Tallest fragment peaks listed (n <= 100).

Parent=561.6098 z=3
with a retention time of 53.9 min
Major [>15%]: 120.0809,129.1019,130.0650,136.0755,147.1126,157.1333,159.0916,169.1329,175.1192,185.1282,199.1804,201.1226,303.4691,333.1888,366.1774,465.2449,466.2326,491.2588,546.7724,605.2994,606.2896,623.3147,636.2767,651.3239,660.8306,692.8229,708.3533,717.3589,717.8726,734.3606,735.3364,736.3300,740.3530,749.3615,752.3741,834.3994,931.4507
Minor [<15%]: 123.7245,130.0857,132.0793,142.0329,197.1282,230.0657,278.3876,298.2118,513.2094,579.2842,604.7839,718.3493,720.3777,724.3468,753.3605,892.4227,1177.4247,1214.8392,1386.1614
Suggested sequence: DIHVWTPVEDGTWK
Reliability: very high, 99%
Also possible: nothing close
Modifications: none
Elemental formula: C78H111N19O23
Monoisotopic mass: 1681.8100 Da
Error: -1.5 ppm
Matched intensity: 44%
Backbone bonds with an ion: 10 of 13
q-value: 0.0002
Taxon: Drosophila melanogaster
Precursor neutral mass: 1681.808 Da
Order taken from the database: D1-H3, G11-T12
Fragment matches: y1 +K at 147.1126, y2 +W at 333.1888, y4 +GT at 491.2588, y5 +D at 606.2896, y6 +E at 735.3364, y7 +V at 834.3994, y8 +P at 931.4507, y8^2 at 466.2326, b3 +DIH at 366.1774, b4 +V at 465.2449, b5 +W at 651.3239, b6 +T at 752.3741, y1-H2O at 129.1019, y1-NH3 at 130.0857, b6-H2O at 734.3606, a2 at 201.1226, int(PV-CO) at 169.1329, int(PV) at 197.1282, imm W at 159.0916

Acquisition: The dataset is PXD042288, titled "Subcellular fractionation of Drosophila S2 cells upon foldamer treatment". Organism of origin: Drosophila melanogaster. Sample details: material: cultured cells; medium: Schneider's Drosophila medium; time: 48 h. Digestion was done with trypsin. Instrument: Q Exactive HF (fragmentation by HCD).